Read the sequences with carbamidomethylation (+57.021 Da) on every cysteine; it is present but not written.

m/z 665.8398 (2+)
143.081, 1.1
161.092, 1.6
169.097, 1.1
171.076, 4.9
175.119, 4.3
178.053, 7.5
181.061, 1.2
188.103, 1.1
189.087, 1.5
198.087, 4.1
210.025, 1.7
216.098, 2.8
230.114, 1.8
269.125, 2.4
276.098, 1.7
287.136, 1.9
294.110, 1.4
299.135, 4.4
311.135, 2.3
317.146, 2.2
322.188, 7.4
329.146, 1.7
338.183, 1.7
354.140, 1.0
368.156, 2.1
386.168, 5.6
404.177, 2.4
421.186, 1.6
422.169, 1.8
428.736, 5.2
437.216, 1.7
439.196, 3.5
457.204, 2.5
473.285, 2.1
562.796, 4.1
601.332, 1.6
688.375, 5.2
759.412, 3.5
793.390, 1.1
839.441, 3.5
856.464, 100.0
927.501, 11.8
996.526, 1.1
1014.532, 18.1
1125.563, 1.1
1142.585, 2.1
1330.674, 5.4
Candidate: STQSAPASQANLR (near certain, 99%)
Chemical formula: C53H91N19O21; Bond coverage: 8 of 12; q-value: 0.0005; Taxon: Mus musculus; Observed mass: 1329.665 Da; Peptide ends: one end was not made by the enzyme; Order not fixed by the main ion series: S1-T2, S8-Q9, A10-L12
Annotated peaks:
* 161.092 = a2
* 169.097 = internal AP
* 171.076 = b2-H2O
* 175.119 = y1
* 188.103 = internal QS-CO
* 189.087 = b2
* 198.087 = internal QS-H2O
* 216.098 = internal QS
* 230.114 = internal TQ
* 269.125 = internal QSA-H2O
* 287.136 = internal QSA
* 299.135 = b3-H2O
* 317.146 = b3
* 386.168 = b4-H2O
* 404.177 = b4
* 428.736 = y8^2
* 457.204 = b5-H2O
* 473.285 = y4
* 562.796 = y11-H2O^2
* 688.375 = y6
* 759.412 = y7
* 839.441 = y8-NH3
* 856.464 = y8
* 927.501 = y9
* 996.526 = y10-H2O
* 1014.532 = y10
* 1125.563 = y11-NH3
* 1142.585 = y11
* 1330.674 = precursor

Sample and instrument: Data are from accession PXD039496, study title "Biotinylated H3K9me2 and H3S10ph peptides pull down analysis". Material from Mus musculus was analysed. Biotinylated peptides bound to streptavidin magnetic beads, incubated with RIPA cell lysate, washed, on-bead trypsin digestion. Sample details: strain: EGFP-SSC cell line; material: spermatogonial stem cell lysate; treatment: H3S10ph peptide bait; time: 48 h differentiation co-culture; extract: biotin-streptavidin peptide pull-down, on-bead digest. enzyme=trypsin. MS instrument: Orbitrap Fusion Lumos. Fragments with a clear isotope pattern were recalculated as singly charged ions.